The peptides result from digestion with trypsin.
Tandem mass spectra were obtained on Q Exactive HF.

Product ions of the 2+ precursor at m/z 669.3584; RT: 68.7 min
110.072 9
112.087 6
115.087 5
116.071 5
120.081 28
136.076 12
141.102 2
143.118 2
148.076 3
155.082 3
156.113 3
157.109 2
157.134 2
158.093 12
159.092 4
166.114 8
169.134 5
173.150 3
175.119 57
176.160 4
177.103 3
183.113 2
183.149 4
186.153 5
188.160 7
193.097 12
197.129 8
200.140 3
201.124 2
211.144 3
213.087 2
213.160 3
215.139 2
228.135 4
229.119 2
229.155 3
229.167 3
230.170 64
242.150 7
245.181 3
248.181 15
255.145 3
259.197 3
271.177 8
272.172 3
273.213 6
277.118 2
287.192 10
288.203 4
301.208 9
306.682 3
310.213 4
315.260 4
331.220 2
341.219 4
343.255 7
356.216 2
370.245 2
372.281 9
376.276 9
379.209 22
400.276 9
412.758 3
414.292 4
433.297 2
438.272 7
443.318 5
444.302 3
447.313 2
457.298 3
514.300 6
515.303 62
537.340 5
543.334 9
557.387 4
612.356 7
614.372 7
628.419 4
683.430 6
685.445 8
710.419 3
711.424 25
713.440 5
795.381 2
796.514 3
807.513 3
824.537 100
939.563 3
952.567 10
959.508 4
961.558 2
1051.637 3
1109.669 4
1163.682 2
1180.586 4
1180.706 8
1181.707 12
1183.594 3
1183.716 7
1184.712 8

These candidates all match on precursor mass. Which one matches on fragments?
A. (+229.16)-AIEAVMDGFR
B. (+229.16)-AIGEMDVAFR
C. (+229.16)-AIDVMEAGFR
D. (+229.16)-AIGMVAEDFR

(+229.16)-AIEAVMDGFR, labeled A.

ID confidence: 0.99
Annotated peaks:
- tag ion, 230.170
- y_1, 175.119
- immonium F, 120.081
- y_3, 379.209
- y_1-17, 158.093
- b_3, 543.334
- b_1, 301.208
- a_5, 685.445
- b_4, 614.372
- immonium R-17, 112.087
- a_1, 273.213
- b_5, 713.440
- b_7, 959.508
- b_2, 414.292
- y_7, 795.381
- y_1-18, 157.109
Probably co-isolated: (+229.16)-GLDPVIQVLR, 2+, precursor 669.92. Ions: y_2 288.203, b_2 400.276, b_3 515.303, b_4 612.356, y_5 628.419, b_5 711.424, y_7 824.537, y_8 939.563, b_7 952.567, b_8 1051.637